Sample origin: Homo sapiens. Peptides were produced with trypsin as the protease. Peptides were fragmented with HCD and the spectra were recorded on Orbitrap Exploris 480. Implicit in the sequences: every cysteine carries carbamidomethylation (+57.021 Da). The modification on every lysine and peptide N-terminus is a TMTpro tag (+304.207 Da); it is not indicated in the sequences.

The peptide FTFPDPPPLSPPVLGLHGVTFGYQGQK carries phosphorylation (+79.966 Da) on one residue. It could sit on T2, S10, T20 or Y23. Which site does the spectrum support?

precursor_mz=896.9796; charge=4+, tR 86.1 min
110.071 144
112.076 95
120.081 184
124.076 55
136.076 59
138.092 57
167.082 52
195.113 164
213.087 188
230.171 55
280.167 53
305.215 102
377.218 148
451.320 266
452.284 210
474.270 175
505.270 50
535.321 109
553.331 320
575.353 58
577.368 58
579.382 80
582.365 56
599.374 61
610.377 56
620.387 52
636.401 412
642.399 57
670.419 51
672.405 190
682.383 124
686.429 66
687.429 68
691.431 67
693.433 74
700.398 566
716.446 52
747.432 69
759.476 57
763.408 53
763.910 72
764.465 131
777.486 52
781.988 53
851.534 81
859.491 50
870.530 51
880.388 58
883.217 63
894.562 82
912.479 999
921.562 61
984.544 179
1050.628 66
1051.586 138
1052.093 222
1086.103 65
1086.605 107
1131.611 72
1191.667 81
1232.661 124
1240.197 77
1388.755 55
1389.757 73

The ions b(2) at 553.331, b(3) at 700.398 and b(5) at 912.479 fit S10 and not T2. The evidence from y(17)++ at 1051.586, y(8) at 1232.661 and y(10) at 1388.755 fits S10 and not T20. Putting the modification on S10 matches y(6) at 984.544, y(17)++ at 1051.586 and y(8) at 1232.661; putting it on Y23 does not. FTFPDPPPLS(ph)PPVLGLHGVTFGYQGQK, modified at S10.

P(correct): 0.99
Peak identities: 110.071: Imm-H | 120.081: Imm-F | 136.076: Imm-Y | 195.113: internal-PP | 213.087: internal-PD | 305.215: whole tag | 451.320: y(1) | 452.284: b(1) | 535.321: b(2)-H2O | 553.331: b(2) | 577.368: internal-PPVLGL | 579.382: y(2) | 636.401: y(3) | 672.405: a(3) | 682.383: b(3)-H2O | 700.398: b(3) | 747.432: y(4)-NH3 | 763.408: y(11)++ | 763.910: y(11)++ 13C | 764.465: y(4) | 912.479: b(5) | 984.544: y(6) | 1051.586: y(17)++ | 1052.093: y(17)++ 13C | 1086.103: y(18)-H3PO4++ | 1086.605: y(18)-H3PO4++ 13C | 1131.611: y(7) | 1232.661: y(8) | 1388.755: y(10) | 1389.757: y(10) 13C